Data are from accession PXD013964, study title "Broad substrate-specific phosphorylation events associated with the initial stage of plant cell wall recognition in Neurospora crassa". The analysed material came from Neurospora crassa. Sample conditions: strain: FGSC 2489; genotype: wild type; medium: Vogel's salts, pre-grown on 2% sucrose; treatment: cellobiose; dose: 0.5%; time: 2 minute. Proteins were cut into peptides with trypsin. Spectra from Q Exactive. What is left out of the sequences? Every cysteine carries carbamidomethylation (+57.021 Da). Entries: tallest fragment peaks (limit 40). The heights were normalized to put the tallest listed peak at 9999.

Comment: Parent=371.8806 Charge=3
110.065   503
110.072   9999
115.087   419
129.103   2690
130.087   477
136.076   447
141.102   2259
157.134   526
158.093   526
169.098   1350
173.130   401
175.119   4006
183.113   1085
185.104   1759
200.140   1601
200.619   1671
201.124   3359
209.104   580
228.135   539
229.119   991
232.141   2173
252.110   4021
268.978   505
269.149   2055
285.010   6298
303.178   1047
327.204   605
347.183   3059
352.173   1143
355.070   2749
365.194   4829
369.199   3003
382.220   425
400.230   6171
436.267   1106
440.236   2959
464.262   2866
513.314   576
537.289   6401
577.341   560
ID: HNIVLPAHGR
P(correct): 99%
Alternative assignments: none
Modifications: none
Monoisotopic mass: 1112.6203 Da
Backbone bonds with an ion: 8 of 9
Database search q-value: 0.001
Protein: Endosomal P24B protein (NCU08339, Q7SGS3)
Order not shown by the fragments: H1-N2
Peak assignments: 175.119 -> y1, 232.141 -> y2, 369.199 -> y3, 185.104 -> y3^2+, 440.236 -> y4, 537.289 -> y5, 269.149 -> y5^2+, 252.110 -> b2, 365.194 -> b3, 464.262 -> b4, 577.341 -> b5, 158.093 -> y1-NH3, 352.173 -> y3-NH3, 347.183 -> b3-H2O, 436.267 -> a4, 141.102 -> internal PA-CO, 169.098 -> internal PA, 200.140 -> internal NI-CO, 209.104 -> internal AH, 228.135 -> internal NI, 327.204 -> internal NIV, 110.072 -> immonium H